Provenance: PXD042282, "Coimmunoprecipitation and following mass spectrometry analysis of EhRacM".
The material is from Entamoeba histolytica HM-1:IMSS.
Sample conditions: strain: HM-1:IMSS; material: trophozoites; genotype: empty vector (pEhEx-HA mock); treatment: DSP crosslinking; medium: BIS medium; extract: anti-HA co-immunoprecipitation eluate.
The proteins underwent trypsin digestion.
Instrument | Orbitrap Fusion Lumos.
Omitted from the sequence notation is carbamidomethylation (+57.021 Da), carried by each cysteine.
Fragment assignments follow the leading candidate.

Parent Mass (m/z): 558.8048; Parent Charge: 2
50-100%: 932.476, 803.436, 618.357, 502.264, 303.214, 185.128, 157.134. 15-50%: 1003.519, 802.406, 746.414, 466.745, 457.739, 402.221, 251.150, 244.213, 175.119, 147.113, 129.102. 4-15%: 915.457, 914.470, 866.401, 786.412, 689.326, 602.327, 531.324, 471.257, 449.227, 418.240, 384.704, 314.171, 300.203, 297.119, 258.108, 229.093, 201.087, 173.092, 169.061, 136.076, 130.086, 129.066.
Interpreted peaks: [(175.119, "y1 +R"), (303.214, "y2 +K"), (418.240, "y3 +D"), (531.324, "y4 +L"), (618.357, "y5 +S"), (746.414, "y6 +Q"), (803.436, "y7 +G"), (402.221, "y7(2+)"), (932.476, "y8 +E"), (466.745, "y8(2+)"), (1003.519, "y9 +A"), (502.264, "y9(2+)"), (185.128, "b2 +LA"), (314.171, "b3 +E"), (786.412, "y7-NH3"), (914.470, "y8-H2O"), (915.457, "y8-NH3"), (457.739, "y8-H2O(2+)"), (157.134, "a2"), (173.092, "AE-CO internal"), (201.087, "AE internal"), (258.108, "AEG internal")]
Proposed peptide: LAEGQSLDKR
Chance of being right: 99%
Also possible: none
Molecular formula: C46H81N15O17
Monoisotopic mass: 1115.5935 Da
Precursor mass error: +1.4 ppm
Matched intensity: 78%
Bonds covered: 9 of 9
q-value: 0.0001
Source protein: GOLD domain-containing protein (EHI_138080, C4LZG8)
Precursor neutral mass: 1115.595 Da